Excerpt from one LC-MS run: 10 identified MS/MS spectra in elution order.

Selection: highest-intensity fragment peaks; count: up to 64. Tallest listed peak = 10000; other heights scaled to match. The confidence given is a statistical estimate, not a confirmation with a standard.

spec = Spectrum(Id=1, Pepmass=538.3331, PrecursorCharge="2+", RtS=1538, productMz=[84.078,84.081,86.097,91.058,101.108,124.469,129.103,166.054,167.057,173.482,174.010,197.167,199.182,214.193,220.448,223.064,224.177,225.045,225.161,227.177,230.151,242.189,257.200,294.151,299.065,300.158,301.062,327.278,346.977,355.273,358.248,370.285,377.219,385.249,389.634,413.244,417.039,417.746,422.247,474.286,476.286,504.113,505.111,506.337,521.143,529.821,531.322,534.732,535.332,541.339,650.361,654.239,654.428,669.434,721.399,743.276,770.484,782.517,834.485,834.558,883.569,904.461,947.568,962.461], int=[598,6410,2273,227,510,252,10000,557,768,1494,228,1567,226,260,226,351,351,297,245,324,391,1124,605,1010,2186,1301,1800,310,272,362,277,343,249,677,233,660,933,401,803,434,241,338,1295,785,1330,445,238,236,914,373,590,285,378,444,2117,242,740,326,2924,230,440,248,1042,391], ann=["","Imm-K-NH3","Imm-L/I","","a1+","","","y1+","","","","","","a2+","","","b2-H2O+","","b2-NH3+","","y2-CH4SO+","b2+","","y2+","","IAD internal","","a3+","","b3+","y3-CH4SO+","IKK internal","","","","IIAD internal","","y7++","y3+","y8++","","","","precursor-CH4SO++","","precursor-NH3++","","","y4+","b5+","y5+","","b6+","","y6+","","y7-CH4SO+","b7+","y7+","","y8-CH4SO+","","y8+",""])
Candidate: KIIADIKKM(ox) (confidence 0.99)
Molecular formula: C48H90N12O13S; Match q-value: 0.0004; Source protein: Charged multivesicular body protein 2a (CHMP2A, O43633); Position in protein: 42-50; Stretches of unproven order: none

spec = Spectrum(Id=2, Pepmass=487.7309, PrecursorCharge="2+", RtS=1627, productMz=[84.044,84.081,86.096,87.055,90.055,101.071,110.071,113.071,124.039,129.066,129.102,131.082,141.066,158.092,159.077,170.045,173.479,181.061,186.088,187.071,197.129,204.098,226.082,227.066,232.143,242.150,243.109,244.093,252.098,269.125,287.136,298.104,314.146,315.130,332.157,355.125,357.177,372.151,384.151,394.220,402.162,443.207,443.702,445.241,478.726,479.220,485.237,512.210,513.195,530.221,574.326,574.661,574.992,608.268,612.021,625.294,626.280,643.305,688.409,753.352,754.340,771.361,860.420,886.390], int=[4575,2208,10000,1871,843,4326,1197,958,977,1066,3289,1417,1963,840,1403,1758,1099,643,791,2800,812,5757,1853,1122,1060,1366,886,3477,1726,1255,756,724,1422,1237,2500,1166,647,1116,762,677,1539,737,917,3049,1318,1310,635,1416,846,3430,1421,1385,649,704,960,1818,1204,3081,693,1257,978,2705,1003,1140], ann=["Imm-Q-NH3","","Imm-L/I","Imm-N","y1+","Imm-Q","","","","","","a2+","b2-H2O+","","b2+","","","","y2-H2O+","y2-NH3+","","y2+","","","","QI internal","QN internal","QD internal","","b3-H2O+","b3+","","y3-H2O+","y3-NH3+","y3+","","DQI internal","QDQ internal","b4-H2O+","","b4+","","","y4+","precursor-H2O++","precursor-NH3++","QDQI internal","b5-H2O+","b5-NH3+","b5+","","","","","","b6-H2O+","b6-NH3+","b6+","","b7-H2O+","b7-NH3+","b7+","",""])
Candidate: GTQDQIQNA (confidence 0.99)
Molecular formula: C38H63N13O17; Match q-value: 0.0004; Source protein: Heterogeneous nuclear ribonucleoprotein K (HNRNPK, P61978); Position in protein: 439-447; Stretches of unproven order: G1-T2

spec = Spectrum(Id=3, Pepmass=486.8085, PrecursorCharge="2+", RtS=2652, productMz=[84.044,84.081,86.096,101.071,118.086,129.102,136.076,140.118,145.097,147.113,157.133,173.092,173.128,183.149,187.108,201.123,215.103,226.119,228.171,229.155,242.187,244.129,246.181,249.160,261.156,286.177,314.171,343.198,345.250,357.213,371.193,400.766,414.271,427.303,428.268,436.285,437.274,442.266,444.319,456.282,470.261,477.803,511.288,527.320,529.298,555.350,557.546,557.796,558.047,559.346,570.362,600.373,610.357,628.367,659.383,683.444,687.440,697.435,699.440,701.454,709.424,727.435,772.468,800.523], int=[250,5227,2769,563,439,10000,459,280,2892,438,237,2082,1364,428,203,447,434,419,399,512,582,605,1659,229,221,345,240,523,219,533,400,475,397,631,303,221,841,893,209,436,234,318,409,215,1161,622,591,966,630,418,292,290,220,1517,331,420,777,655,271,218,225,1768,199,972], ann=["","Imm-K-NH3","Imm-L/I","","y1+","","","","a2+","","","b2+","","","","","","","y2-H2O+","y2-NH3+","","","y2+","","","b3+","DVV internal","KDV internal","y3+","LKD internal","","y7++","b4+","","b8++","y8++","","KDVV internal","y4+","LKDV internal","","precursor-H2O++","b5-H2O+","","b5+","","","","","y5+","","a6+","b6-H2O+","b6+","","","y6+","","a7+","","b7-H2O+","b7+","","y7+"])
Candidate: TALKDVVKV (confidence 0.99)
Molecular formula: C44H81N11O13; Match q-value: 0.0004; Source protein: Protein disulfide-isomerase A6 (PDIA6, Q15084); Position in protein: 70-78; Stretches of unproven order: none

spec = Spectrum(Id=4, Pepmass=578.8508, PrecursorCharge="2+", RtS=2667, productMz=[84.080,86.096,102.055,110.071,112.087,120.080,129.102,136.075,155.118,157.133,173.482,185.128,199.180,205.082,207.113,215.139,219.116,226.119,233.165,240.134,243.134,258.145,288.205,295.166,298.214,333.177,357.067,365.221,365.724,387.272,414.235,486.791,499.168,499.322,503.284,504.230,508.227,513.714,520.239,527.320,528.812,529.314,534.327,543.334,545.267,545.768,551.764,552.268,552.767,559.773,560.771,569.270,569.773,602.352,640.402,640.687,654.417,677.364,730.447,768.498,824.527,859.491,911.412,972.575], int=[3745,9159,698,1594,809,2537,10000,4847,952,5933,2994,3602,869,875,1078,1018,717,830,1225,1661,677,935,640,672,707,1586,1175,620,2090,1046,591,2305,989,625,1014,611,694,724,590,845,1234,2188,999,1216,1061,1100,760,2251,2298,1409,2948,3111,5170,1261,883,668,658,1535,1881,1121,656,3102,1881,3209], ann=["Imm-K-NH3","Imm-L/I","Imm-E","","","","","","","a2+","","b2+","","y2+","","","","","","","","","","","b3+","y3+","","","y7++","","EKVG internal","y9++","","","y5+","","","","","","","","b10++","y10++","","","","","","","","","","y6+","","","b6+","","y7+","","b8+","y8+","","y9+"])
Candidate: ALIEKVGIKDA (confidence 0.99)
Molecular formula: C52H93N13O16; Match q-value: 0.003; Source protein: WD repeat-containing protein 35 (WDR35, Q9P2L0); Position in protein: 676-686; Stretches of unproven order: G7-I8

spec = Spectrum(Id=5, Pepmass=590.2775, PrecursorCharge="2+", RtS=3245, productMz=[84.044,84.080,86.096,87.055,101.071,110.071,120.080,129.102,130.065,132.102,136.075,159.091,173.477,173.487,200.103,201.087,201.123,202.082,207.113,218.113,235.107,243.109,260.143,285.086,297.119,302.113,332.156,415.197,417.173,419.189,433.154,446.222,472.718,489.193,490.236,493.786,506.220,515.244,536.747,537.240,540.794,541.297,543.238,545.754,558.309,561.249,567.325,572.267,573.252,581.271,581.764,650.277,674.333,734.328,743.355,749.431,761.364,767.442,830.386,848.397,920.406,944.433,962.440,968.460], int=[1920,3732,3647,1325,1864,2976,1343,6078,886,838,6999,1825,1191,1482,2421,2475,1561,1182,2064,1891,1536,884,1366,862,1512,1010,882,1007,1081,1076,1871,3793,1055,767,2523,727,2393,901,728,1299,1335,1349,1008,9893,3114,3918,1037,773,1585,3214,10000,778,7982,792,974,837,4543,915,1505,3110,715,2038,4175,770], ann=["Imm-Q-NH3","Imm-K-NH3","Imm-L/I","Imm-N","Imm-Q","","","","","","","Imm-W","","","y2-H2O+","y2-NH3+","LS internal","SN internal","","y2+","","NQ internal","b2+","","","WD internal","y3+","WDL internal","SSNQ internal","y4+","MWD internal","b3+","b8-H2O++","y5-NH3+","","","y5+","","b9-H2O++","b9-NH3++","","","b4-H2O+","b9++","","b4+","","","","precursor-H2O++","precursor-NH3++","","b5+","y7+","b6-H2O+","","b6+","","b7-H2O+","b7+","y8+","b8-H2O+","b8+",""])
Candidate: KMWDLSSNQA (confidence 0.99)
Molecular formula: C50H78N14O17S; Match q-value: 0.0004; Source protein: mRNA export factor RAE1 (RAE1, P78406); Position in protein: 111-120; Stretches of unproven order: K1-M2

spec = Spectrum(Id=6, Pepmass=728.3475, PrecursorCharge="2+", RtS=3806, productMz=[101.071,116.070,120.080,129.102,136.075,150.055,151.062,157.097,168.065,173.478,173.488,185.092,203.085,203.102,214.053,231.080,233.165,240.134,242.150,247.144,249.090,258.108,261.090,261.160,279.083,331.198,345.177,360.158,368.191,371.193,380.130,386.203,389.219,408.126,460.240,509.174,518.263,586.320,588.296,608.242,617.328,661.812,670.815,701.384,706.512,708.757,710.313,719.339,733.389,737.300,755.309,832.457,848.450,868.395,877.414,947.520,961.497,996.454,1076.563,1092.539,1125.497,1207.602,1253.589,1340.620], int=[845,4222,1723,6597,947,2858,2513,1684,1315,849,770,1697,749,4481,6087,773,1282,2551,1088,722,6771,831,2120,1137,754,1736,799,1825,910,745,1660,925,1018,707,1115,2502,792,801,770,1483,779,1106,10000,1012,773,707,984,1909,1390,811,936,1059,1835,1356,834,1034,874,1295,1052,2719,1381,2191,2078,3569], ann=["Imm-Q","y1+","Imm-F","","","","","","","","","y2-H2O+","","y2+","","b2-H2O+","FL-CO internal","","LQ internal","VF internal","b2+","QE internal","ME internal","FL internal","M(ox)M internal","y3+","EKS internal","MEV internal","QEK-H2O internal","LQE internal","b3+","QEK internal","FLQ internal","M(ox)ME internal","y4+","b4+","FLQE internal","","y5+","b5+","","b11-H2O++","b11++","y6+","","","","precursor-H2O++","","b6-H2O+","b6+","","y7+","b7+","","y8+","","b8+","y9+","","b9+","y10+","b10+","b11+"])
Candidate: TM(ox)MEVFLQEKSP (confidence 0.99)
Molecular formula: C63H102N14O21S2; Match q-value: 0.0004; Source protein: Ubiquitin-associated protein 2-like (UBAP2L, Q14157); Position in protein: 429-440; Stretches of unproven order: T1-M2

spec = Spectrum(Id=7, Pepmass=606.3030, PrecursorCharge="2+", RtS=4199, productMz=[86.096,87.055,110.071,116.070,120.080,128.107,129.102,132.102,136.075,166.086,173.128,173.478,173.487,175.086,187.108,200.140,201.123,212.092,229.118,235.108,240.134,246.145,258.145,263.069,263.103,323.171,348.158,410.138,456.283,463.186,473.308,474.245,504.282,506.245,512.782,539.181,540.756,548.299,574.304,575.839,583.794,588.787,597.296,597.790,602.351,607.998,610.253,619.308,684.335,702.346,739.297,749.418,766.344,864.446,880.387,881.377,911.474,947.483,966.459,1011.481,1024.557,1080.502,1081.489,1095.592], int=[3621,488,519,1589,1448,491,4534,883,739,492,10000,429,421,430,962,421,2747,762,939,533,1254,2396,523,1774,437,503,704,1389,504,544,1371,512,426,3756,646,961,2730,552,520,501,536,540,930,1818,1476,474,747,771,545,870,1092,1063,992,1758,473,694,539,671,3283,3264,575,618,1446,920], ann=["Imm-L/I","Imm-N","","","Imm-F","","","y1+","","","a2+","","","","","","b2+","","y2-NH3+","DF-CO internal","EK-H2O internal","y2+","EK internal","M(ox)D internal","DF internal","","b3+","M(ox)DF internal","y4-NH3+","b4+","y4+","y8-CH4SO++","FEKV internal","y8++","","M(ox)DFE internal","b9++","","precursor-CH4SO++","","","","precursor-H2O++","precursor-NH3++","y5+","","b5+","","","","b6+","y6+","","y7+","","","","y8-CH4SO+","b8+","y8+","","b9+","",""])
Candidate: SIM(ox)DFEKVNL (confidence 0.99)
Molecular formula: C53H86N12O18S; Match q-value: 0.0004; Source protein: Putative ATP-dependent RNA helicase DHX57 (DHX57, Q6P158); Position in protein: 819-828; Stretches of unproven order: S1-I2, K7-V8

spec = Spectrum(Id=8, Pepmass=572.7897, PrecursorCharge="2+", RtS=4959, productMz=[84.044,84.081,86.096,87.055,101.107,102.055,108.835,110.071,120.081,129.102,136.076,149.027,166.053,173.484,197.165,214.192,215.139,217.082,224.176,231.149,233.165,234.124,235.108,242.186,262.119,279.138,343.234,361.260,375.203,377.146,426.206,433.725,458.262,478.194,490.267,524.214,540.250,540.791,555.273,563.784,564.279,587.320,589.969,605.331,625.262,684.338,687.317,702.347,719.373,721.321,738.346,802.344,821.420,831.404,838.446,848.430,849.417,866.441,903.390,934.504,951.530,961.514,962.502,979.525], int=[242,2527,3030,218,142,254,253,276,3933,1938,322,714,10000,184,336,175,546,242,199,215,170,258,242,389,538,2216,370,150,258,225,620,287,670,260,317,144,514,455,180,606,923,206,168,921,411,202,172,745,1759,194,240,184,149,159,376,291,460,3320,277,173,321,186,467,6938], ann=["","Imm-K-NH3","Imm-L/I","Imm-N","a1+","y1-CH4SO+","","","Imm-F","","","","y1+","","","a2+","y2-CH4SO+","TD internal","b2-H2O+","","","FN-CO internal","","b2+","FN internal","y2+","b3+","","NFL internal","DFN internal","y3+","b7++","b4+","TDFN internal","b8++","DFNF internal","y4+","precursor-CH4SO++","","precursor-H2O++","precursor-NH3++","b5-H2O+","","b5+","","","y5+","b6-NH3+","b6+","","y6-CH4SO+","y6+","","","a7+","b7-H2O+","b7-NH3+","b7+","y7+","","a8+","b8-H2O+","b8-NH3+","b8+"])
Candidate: KLTDFNFLM(ox) (confidence 0.99)
Molecular formula: C53H81N11O15S; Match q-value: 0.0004; Stretches of unproven order: K1-L2

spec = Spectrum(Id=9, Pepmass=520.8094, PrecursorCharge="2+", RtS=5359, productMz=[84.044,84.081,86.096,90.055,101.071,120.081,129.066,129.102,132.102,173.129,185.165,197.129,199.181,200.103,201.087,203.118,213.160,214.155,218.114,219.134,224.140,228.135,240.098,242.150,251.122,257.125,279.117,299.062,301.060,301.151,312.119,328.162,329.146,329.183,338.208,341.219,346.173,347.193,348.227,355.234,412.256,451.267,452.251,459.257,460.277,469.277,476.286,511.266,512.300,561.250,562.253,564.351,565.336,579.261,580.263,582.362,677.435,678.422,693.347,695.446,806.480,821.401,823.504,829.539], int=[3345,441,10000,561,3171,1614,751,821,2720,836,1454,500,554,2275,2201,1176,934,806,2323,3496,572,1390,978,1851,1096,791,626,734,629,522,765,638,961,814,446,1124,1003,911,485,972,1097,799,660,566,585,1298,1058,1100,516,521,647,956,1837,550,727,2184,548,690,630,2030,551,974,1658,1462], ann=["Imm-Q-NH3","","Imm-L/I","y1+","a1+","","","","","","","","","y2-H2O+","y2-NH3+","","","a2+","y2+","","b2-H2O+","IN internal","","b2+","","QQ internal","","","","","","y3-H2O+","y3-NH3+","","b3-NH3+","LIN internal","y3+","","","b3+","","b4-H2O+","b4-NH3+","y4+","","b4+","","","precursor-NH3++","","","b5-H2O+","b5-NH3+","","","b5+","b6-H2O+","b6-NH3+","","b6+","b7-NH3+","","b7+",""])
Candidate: QLINLLQQA (confidence 0.99)
Molecular formula: C46H81N13O14; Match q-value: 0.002; Source protein: Transcription initiation protein SPT3 homolog (SUPT3H, O75486); Position in protein: 58-66; Stretches of unproven order: Q1-L2

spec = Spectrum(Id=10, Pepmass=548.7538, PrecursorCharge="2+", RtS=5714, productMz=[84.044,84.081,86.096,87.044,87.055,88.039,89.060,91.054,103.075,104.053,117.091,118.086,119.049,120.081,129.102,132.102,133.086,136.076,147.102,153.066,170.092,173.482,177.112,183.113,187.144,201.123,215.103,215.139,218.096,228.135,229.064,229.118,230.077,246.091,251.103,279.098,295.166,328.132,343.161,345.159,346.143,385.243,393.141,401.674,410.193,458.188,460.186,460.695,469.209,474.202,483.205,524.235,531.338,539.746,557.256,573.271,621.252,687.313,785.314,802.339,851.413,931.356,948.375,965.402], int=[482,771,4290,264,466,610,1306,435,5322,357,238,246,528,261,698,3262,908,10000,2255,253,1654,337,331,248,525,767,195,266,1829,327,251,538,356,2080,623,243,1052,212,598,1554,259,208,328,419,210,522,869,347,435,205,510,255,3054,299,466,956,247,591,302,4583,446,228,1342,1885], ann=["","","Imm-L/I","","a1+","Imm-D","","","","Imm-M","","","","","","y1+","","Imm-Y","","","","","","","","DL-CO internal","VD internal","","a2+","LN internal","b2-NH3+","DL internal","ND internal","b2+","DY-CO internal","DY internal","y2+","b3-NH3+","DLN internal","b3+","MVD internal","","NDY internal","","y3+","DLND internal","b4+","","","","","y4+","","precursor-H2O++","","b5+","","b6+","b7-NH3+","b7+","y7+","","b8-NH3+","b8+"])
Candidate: NMVDLNDYL (confidence 0.99)
Molecular formula: C47H73N11O17S; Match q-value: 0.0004; Source protein: Coatomer subunit beta (COPB1, P53618); Position in protein: 858-866; Stretches of unproven order: N1-M2

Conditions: Origin (species): Homo sapiens. Sample details: run type: fraction series; strain: SK-N-MC expressing HLA-A*02:01; material: cells; health: Ewing sarcoma; treatment: interferon gamma; dose: 100 IU/mL; time: 24 h; extract: HLA class I peptides (bb7.2 immunoprecipitation); fraction: 7. The peptides were not produced by a protease digestion step. Acquisition details: instrument Orbitrap Fusion, fragmentation HCD.